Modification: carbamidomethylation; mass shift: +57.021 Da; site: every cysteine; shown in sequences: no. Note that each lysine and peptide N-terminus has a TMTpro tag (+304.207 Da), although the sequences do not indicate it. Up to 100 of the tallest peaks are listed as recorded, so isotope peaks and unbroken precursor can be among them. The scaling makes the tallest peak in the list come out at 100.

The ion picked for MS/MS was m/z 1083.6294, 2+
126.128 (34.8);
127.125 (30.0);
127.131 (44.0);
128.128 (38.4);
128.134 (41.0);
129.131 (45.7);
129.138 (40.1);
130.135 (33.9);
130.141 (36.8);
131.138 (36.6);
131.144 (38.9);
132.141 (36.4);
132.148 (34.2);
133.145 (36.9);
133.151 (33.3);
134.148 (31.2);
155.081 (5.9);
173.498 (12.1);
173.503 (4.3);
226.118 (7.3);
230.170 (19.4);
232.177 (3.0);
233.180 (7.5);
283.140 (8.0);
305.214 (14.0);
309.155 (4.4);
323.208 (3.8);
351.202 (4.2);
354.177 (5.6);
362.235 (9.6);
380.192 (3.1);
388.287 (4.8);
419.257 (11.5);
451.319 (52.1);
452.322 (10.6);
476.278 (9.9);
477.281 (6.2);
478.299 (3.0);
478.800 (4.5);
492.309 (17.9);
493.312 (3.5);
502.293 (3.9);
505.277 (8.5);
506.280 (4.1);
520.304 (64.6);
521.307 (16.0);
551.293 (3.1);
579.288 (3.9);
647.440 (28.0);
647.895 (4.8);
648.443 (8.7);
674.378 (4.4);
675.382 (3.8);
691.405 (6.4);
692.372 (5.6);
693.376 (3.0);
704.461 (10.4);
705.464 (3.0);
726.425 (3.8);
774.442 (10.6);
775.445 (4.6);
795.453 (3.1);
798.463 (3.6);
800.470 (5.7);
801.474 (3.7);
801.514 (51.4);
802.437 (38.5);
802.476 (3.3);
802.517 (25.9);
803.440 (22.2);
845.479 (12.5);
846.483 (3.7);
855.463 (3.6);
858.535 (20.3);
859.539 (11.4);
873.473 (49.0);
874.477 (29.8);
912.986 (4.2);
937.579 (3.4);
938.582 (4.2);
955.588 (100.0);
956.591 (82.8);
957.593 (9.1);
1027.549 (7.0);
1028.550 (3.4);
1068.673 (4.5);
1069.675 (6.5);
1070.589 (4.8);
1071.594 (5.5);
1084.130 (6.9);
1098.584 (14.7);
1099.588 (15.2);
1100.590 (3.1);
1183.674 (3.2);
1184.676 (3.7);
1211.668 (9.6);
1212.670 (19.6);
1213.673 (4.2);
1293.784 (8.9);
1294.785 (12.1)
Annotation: reporter (126.128) | reporter (127.125) | reporter (127.131) | reporter (128.128) | reporter (128.134) | reporter (129.131) | reporter (129.138) | reporter (130.135) | reporter (130.141) | reporter (131.138) | reporter (131.144) | reporter (132.141) | reporter (132.148) | reporter (133.145) | reporter (133.151) | reporter (134.148) | PG internal (155.081) | APG internal (226.118) | PGQ internal (283.140) | tag ion (305.214) | PGPG internal (309.155) | PGPV internal (351.202) | PGQA internal (354.177) | b(1) (362.235) | b(2) (419.257) | y(1) (451.319) | y(1) isotope (452.322) | a(3) (492.309) | a(3) isotope (493.312) | b(3)-H2O (502.293) | PGPGPV internal (505.277) | PGPGPV internal isotope (506.280) | b(3) (520.304) | b(3) isotope (521.307) | y(3) (647.440) | y(3) isotope (648.443) | b(5) (674.378) | b(5) isotope (675.382) | y(4) (704.461) | y(4) isotope (705.464) | a(6) (774.442) | a(6) isotope (775.445) | y(5) (801.514) | b(6) (802.437) | y(5) isotope (802.517) | b(6) isotope (803.440) | a(7) (845.479) | a(7) isotope (846.483) | b(7)-H2O (855.463) | y(6) (858.535) | y(6) isotope (859.539) | b(7) (873.473) | b(7) isotope (874.477) | y(7) (955.588) | y(7) isotope (956.591) | y(7) 2nd isotope (957.593) | b(9) (1027.549) | b(9) isotope (1028.550) | y(8) (1068.673) | a(10) (1070.589) | a(10) isotope (1071.594) | b(10) (1098.584) | b(10) isotope (1099.588) | b(10) 2nd isotope (1100.590) | a(11) (1183.674) | a(11) isotope (1184.676) | b(11) (1211.668) | y(11) (1293.784) | y(11) isotope (1294.785)
Sequences that fit:
- GGTPGQAPGALPGPGPVK: secure
Molecular formula: C85[13C]14H162N22[15N]4O27 | Calculated mass: 2165.2454 Da | Error: -0.5 ppm | Residues the ladder does not order: P4-G5, P8-G9, P16-V17

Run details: The sample derives from Rattus norvegicus. Conditions of this sample: material: whole brain. Proteins were proteolysed with trypsin. Mass spectrometer: Orbitrap Fusion. Fragmentation method: HCD.